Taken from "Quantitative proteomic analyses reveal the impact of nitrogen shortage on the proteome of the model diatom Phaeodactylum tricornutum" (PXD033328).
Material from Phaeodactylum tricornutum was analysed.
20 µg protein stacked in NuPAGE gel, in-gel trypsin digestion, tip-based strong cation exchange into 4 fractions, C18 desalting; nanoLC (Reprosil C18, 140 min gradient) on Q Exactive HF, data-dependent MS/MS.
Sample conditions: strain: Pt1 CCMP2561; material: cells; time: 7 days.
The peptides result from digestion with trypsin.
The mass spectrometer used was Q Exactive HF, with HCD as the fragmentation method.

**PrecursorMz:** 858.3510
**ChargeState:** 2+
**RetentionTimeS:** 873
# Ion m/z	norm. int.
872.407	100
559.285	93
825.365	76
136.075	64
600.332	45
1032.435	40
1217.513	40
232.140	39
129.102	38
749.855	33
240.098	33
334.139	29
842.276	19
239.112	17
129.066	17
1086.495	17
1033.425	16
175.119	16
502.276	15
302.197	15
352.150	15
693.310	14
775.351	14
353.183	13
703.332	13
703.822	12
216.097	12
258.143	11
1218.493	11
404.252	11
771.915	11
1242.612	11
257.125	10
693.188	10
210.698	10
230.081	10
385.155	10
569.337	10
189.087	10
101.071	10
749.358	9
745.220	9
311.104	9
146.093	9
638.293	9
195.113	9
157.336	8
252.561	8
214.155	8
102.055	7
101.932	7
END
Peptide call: STYM[Oxidation]GQC[Carbamidomethyl]PSEPTEGR - 99%
Mods: oxidation on M4 and carbamidomethylation on C7; Calculated mass: 1714.6927 Da; Error: -3.1 ppm; Backbone bonds with an ion: 9 of 14; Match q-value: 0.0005; Protein: UBA domain-containing protein (PHATRDRAFT_40273, B7GAZ2); Organism: Phaeodactylum tricornutum
Annotation: 872.407 [y8], 559.285 [y5], 136.075 [immonium Y], 1032.435 [y9], 1217.513 [y11], 232.140 [y2], 334.139 [b3-H2O], 175.119 [y1], 352.150 [b3], 775.351 [y7], 189.087 [b2], 101.071 [immonium Q], 311.104 [int(YM[Oxidation])], 102.055 [immonium E]